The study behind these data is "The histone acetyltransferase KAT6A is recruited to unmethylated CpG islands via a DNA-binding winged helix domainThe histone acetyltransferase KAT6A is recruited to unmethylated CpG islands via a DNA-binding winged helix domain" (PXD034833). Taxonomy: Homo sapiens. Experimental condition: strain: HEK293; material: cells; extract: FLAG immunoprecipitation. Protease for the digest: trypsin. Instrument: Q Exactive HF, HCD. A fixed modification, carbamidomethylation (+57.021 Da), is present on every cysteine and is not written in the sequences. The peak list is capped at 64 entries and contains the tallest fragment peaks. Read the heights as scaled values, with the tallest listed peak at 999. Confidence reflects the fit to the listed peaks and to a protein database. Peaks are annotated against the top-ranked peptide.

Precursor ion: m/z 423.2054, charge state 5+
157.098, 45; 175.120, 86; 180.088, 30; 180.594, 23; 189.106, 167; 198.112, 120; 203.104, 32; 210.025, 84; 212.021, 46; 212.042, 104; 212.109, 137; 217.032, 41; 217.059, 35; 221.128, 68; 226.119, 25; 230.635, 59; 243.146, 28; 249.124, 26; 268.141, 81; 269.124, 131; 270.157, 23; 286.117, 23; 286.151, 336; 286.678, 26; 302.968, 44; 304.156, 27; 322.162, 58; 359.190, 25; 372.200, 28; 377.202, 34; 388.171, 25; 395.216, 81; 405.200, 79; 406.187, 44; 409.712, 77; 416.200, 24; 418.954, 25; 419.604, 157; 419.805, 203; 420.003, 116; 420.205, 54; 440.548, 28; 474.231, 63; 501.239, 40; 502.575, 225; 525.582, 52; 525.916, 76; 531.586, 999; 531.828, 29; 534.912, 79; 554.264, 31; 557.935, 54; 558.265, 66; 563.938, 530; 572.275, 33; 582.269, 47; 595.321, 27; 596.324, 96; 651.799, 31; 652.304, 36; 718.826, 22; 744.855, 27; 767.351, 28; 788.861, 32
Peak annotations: 175.120 y1 +R; 230.635 y3(2+) +RE; 359.190 y5(2+) +QE; 409.712 y6(2+) +T; 474.231 y7(2+) +E; 582.269 y9(2+) +SE; 440.548 y10(3+) +R; 502.575 y11(3+) +W; 531.586 y12(3+) +S; 563.938 y13(3+) +P; 286.151 b2 +ER; 212.109 b3(2+) +H; 203.104 b5(3+) +PS; 572.275 y4-NH3; 268.141 b2-H2O; 269.124 b2-NH3; 405.200 b3-H2O; 406.187 b3-NH3; 395.216 a3; 419.604 precursor-H2O(5+); 419.805 precursor-NH3(5+); 420.003 precursor-NH3(5+) isotope; 420.205 precursor-NH3(5+) 2nd isotope
Likeliest peptide: ERHPSWRSEETQERER (prob. 99%)
Modified residues: none
Formula: C86H134N32O31
Calculated mass: 2110.9893 Da
Error: +0.6 ppm
Intensity explained: 66%
Cleavages seen: 11 of 15
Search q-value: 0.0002
Neutral mass: 2110.991 Da
Residues whose order the peaks leave open: E1-R2, S8-E9, Q12-E13, R14-E15